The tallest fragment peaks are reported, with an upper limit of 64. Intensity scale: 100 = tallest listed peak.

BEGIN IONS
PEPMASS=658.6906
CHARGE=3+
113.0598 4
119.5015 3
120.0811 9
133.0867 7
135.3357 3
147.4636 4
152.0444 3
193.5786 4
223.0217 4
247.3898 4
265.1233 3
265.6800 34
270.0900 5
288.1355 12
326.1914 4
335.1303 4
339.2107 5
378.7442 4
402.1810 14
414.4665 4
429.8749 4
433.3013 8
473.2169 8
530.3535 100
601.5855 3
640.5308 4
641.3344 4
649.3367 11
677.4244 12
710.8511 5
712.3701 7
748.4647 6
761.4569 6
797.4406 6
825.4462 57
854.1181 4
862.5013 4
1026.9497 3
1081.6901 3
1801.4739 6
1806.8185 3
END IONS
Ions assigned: none made
Best candidate: no confident match
Precursor neutral mass: 1973.050 Da

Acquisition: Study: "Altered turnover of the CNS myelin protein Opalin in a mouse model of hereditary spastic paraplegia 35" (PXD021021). The sample under study is from Mus musculus. The sample: material: brain myelin; mixed conditions: wild type and FA2H knockout at 6, 13 and 17 months. Protease used: trypsin. Instrument = LTQ Orbitrap Velos. Peaks come from MaxQuant's processed lists, in which most multiply charged fragments are given as 1+.